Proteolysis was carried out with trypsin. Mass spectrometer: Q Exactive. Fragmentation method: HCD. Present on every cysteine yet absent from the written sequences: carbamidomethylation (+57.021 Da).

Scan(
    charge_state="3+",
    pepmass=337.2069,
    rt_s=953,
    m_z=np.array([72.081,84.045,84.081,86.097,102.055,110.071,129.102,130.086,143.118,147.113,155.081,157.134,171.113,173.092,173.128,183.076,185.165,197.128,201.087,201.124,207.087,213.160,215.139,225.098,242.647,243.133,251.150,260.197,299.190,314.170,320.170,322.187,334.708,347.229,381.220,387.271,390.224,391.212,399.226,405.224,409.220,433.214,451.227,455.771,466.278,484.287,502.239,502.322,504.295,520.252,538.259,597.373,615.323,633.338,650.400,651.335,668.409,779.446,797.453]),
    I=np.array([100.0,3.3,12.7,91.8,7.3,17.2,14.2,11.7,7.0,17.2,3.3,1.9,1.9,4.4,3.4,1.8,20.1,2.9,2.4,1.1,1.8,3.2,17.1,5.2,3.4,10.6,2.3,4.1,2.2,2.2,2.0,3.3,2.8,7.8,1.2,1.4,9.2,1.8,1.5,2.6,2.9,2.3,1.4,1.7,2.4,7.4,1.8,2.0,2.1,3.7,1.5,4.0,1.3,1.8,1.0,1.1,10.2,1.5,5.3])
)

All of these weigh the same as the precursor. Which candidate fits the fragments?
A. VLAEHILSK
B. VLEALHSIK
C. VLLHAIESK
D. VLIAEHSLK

B fits best. b and y ions matched in the spectrum: 8 for A, 13 for B, 5 for C and 9 for D.

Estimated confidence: 0.99
Fragment matches: 72.081 immonium V | 84.045 immonium E-H2O | 84.081 immonium K-NH3 | 86.097 immonium L/I | 102.055 immonium E | 110.071 immonium H | 129.102 y1-H2O | 130.086 y1-NH3 | 147.113 y1 | 173.092 int(EA-CO) | 173.128 int(SI-CO) | 183.076 int(EA-H2O) | 185.165 a2 | 201.087 int(EA) | 201.124 int(SI) | 207.087 int(HS-H2O) | 213.160 b2 | 215.139 int(LE-CO) | 225.098 int(HS) | 242.647 y4++ | 243.133 int(LE) | 251.150 int(LH) | 260.197 y2 | 299.190 y5++ | 314.170 int(LEA) | 322.187 int(ALH) | 334.708 y6++ | 347.229 y3 | 390.224 y7-H2O++ | 399.226 y7++ | 409.220 int(ALHS) | 451.227 int(EALH) | 455.771 y8++ | 466.278 y4-H2O | 484.287 y4 | 597.373 y5 | 650.400 y6-H2O | 668.409 y6 | 779.446 y7-H2O | 797.453 y7